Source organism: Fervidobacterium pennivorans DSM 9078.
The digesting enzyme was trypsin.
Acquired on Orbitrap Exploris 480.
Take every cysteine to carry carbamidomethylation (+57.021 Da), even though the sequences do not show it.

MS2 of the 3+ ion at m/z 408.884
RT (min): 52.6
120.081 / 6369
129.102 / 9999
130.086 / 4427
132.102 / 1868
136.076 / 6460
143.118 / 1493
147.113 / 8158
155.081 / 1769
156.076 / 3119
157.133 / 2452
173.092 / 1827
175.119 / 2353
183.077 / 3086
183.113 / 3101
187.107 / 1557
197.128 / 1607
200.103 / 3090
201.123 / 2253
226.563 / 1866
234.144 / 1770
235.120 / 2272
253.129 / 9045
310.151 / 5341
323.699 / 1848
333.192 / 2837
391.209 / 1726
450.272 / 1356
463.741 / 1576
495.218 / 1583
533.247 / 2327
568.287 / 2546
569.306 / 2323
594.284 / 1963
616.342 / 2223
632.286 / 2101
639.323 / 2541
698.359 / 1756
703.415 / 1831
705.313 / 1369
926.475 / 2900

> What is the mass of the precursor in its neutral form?
Applying (m/z − 1.00728) × 3 yields 1223.630 Da.

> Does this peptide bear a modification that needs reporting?
Modifications to report: none.

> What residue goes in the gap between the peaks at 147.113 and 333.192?
The gap equals 186.079 and corresponds to tryptophan (W), which has a residue mass of 186.079.

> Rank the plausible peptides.
AQVDLEHVWK 0.99

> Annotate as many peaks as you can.
y1-H2O+ (129.102), y1+ (147.113), y1-NH3+ (130.086), b2+ (200.103), b2-NH3+ (183.077), y7+ (926.475), y2+ (333.192), y5+ (698.359), int(DLEH) (495.218), y7++ (463.741)

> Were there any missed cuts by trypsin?
None.

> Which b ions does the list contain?
b2.

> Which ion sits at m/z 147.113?
Peak at m/z 147.113, assigned y1+: the last residue (K), charge 1+.